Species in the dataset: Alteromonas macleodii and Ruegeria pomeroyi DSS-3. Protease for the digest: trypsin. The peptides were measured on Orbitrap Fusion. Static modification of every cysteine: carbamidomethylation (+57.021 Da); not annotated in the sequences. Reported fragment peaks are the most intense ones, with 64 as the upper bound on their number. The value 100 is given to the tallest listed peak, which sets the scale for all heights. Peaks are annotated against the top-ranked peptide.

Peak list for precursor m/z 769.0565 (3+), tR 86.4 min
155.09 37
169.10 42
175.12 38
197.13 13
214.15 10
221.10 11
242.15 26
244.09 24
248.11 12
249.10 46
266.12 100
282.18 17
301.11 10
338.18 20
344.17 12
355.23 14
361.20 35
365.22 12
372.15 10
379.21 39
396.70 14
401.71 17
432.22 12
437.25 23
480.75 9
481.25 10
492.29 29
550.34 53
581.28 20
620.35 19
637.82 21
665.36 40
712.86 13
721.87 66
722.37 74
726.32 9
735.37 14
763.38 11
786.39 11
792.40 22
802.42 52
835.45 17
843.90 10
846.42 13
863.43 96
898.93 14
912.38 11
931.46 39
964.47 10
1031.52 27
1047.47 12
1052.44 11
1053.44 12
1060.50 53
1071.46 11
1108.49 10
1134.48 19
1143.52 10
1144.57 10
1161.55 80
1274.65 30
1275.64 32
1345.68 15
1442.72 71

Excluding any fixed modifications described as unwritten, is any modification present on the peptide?
None.

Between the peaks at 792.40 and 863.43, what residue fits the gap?
The two peaks differ by 71.03; this matches alanine (A), residue mass 71.04.

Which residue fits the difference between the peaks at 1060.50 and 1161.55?
The distance between the peaks is 101.05, which fits the residue mass of threonine (T), 101.05.

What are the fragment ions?
266.12 -> b2, 863.43 -> b8, 1161.55 -> y9, 722.37 -> y12²⁺+i, 1442.72 -> y12, 721.87 -> y12²⁺, 550.34 -> y4, 1060.50 -> y8, 802.42 -> y6, 249.10 -> b2-NH3, 169.10 -> int. AP, 665.36 -> y5, 379.21 -> b3, 931.46 -> y7, 175.12 -> y1, 361.20 -> b3-H2O, 1274.65 -> y10, 492.29 -> b4, 1031.52 -> b10, 242.15 -> int. QL, 244.09 -> int. QD, 437.25 -> y3, 792.40 -> b7, 637.82 -> y10²⁺, 338.18 -> y2, 581.28 -> y9²⁺, 620.35 -> b5, 282.18 -> int. PAL, 401.71 -> y6²⁺, 1345.68 -> y11, 898.93 -> y16-NH3²⁺, 735.37 -> b6, 396.70 -> b7²⁺, 355.23 -> int. QLL, 712.86 -> y12-H2O²⁺, 846.42 -> b8-NH3, 248.11 -> b2-H2O, 432.22 -> b8²⁺, 763.38 -> prec-NH3³⁺, 372.15 -> int. QDGA, 481.25 -> b9²⁺+i, 301.11 -> int. QDG, 1143.52 -> y9-H2O, 214.15 -> int. QL-CO, 480.75 -> b9²⁺

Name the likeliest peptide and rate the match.
- HQLLQDGAPALTEEHDIVYR (confidence 99%)